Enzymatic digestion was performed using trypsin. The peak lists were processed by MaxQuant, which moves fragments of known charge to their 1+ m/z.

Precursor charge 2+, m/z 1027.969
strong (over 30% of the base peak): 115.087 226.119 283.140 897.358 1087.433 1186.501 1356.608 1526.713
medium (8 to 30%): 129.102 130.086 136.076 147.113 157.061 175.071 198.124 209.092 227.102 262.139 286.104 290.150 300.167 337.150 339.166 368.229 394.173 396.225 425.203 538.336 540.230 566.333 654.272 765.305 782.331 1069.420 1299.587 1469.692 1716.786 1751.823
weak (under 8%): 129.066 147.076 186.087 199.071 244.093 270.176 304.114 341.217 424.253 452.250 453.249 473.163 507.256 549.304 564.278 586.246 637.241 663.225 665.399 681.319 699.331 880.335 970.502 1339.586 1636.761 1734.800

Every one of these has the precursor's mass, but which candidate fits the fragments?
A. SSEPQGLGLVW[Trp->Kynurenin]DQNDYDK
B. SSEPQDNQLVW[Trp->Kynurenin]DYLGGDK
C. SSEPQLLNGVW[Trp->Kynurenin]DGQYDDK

The answer is A.

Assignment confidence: 0.90
Peak identities:
  129.10 y1-18
  130.09 y1-17
  136.08 immonium Y
  147.08 a2
  147.11 y1
  157.06 b2-18
  175.07 b2
  186.09 int(QG)
  198.12 int(PQ-28)
  209.09 int(EP-18)
  226.12 int(PQ)
  227.10 int(EP)
  244.09 int(DQ)
  262.14 y2
  283.14 int(PQG)
  286.10 b3-18
  290.15 int(VW[Trp->Kynurenin])
  304.11 b3
  341.22 int(GLGL)
  396.23 int(PQGL)
  425.20 y3
  453.25 int(PQGLG)
  473.16 int(DQND)
  540.23 y4
  566.33 int(PQGLGL)
  586.25 b6
  637.24 y5-17
  654.27 y5
  681.32 b7-18
  699.33 b7
  765.31 y6-17
  782.33 y6
  880.34 y7-17
  897.36 y7
  1069.42 y8-18
  1087.43 y8
  1186.50 y9
  1299.59 y10
  1339.59 y11-17
  1356.61 y11
  1469.69 y12
  1526.71 y13
  1636.76 y14-18
  1734.80 y15-17
  1751.82 y15